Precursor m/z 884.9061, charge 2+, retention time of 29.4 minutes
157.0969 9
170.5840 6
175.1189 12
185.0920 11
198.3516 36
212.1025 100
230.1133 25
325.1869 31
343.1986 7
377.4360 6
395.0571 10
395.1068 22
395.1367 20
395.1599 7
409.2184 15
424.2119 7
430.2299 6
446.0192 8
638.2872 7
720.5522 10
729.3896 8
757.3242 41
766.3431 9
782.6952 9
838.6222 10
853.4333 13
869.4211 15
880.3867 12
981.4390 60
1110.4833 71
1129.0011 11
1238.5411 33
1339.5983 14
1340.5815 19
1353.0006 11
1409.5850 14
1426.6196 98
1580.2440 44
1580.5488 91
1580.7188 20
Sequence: [Carbamidomethyl]-ATISTQETNQNDYAR
ID confidence: leaning
Other contenders: none in contention
Fragment assignments: 175.1189 -> y1, 212.1025 -> b2-H2O, 230.1133 -> b2, 325.1869 -> b3-H2O, 343.1986 -> b3, 409.2184 -> y3, 430.2299 -> b4, 638.2872 -> y5, 766.3431 -> y6, 880.3867 -> y7, 981.4390 -> y8, 1110.4833 -> y9, 1238.5411 -> y10, 1339.5983 -> y11, 1409.5850 -> y12-NH3, 1426.6196 -> y12

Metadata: The sample originates from Schistosoma mansoni. The sample: material: esophageal fragment of adult worm; time: adult, 45 days after mouse infection. Protein cleavage by trypsin. Acquisition was done on Q Exactive HF.